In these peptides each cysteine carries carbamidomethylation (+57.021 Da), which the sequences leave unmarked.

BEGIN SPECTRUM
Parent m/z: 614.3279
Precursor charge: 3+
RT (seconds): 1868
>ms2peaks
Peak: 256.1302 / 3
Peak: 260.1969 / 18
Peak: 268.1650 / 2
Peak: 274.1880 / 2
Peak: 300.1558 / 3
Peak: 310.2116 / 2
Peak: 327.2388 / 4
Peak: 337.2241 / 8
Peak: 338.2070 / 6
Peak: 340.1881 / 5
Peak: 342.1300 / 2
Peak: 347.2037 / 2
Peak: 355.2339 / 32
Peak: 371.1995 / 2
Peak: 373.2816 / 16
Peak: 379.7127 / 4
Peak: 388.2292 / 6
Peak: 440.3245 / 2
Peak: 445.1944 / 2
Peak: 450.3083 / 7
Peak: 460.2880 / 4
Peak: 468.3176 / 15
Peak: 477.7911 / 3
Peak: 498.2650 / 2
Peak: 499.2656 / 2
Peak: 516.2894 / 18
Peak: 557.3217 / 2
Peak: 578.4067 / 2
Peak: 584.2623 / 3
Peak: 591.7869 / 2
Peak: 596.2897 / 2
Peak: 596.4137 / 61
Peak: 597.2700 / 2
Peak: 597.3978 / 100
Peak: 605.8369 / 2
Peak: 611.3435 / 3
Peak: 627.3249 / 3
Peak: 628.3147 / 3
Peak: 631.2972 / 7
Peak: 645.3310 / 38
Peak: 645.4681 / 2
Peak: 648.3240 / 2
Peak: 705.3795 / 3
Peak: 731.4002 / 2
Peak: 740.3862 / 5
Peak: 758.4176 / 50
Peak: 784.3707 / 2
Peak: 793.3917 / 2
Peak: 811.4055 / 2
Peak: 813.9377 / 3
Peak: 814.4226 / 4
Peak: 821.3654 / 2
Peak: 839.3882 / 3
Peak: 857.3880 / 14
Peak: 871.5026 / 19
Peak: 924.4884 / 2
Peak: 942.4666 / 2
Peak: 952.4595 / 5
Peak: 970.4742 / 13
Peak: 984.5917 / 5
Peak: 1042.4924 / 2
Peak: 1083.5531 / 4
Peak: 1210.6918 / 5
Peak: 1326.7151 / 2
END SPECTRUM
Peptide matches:
- VSSIEDPELILEQNVR - near certain, 99%
Monoisotopic mass: 1839.9578 Da; Cleavages seen: 9 of 15; Measured neutral mass: 1839.962 Da; Termini: one end was not made by the enzyme
Matched peaks: 256.1302 = b3-H2O+; 274.1880 = y2+; 340.1881 = internal PEL; 342.1300 = internal EDP; 371.1995 = y3-NH3+; 379.7127 = y6++; 388.2292 = y3+; 445.1944 = internal SIED; 498.2650 = b5-H2O+; 499.2656 = y4-NH3+; 516.2894 = y4+; 557.3217 = y9++; 605.8369 = y10++; 627.3249 = y5-H2O+; 628.3147 = y5-NH3+; 631.2972 = b6+; 645.3310 = y5+; 758.4176 = y6+; 839.3882 = b8-H2O+; 857.3880 = b8+; 871.5026 = y7+; 952.4595 = b9-H2O+; 970.4742 = b9+; 984.5917 = y8+; 1083.5531 = b10+; 1210.6918 = y10+

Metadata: The sample was taken from Myxococcus xanthus DK 1622. Experimental condition: strain: DK1622 background; material: cells. Enzyme used for proteolysis: trypsin. Which instrument and fragmentation? Orbitrap Exploris 480 and HCD.